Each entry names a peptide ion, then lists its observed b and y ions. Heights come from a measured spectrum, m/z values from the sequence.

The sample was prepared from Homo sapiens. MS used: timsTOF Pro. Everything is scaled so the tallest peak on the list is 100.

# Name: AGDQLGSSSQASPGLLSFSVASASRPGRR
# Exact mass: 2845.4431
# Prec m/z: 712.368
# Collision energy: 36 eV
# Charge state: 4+
m/z|intensity|Annotation
244.093|75|b3
372.151|38|b4
528.805|69|y10++
572.321|85|y11++
645.855|80|y12++
689.371|74|y13++
716.321|60|b8
745.913|59|y14++
830.966|46|y16++
879.492|69|y17++
923.008|100|y18++
958.527|77|y19++
1002.449|40|b11
1056.602|19|y10
1469.723|7|b16

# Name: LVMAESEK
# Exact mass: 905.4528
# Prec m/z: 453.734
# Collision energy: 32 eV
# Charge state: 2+
m/z|intensity|Annotation
363.187|100|y3
492.230|39|y4
563.267|76|y5
694.308|61|y6
793.376|57|y7

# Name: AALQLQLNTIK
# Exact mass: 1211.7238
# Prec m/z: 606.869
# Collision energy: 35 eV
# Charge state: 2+
m/z|intensity|Annotation
256.166|88|b3
384.224|74|b4
475.287|59|y4
588.372|96|y5
716.430|100|y6
829.514|65|y7
957.573|48|y8
1070.657|55|y9

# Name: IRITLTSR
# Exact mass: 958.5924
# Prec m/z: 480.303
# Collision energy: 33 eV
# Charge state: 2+
m/z|intensity|Annotation
363.199|77|y3
476.283|63|y4
484.324|100|b4
577.330|71|y5
597.408|48|b5
690.414|96|y6
698.456|63|b6
785.488|67|b7

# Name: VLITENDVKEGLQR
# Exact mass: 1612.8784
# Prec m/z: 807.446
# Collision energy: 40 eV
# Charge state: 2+
m/z|intensity|Annotation
473.283|100|y4
556.334|10|b5
602.326|80|y5
730.421|52|y6
785.404|36|b7
829.489|93|y7
944.516|61|y8
1058.559|69|y9
1187.601|72|y10
1288.649|92|y11
1401.733|36|y12

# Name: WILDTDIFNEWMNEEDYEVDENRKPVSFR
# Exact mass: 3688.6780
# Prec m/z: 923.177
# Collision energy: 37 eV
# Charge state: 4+
m/z|intensity|Annotation
300.171|35|b2
409.219|43|y3
413.255|16|b3
528.282|33|b4
566.815|26|y9++
605.341|18|y5
624.328|33|y10++
629.329|24|b5
673.862|8|y11++
738.384|39|y12++
744.356|21|b6
819.915|32|y13++
857.440|53|b7
877.429|29|y14++
941.950|51|y15++
1003.580|20|y8
1004.509|17|b8
1006.471|46|y16++
1063.493|100|y17++
1118.552|24|b9
1129.013|51|y18++
1132.622|21|y9
1222.053|42|y19++
1247.594|19|b10
1247.649|13|y10
1286.574|23|y20++
1343.596|30|y21++
1417.130|25|y22++
1433.674|22|b11

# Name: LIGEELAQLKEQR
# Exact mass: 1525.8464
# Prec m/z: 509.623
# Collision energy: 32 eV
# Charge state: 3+
m/z|intensity|Annotation
303.178|35|y2
493.293|36|y8++
542.282|33|b5
560.315|32|y4
650.846|100|y11++
673.399|28|y5
707.388|22|y12++
801.458|35|y6
872.495|95|y7
985.579|31|y8
1114.621|11|y9

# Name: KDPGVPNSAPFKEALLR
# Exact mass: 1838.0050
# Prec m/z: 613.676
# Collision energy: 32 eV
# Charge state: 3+
m/z|intensity|Annotation
244.129|69|b2
398.203|10|b4
438.769|38|y7++
472.324|48|y4
487.295|45|y8++
497.272|40|b5
601.367|45|y5
623.351|42|y11++
671.878|100|y12++
708.367|34|b7
721.412|40|y13++
729.462|30|y6
749.922|47|y14++
776.412|40|b15++
795.400|10|b8
798.449|69|y15++
855.962|39|y16++
866.437|62|b9
876.530|30|y7
973.583|29|y8
1044.620|35|y9
1245.695|41|y11
1342.748|39|y12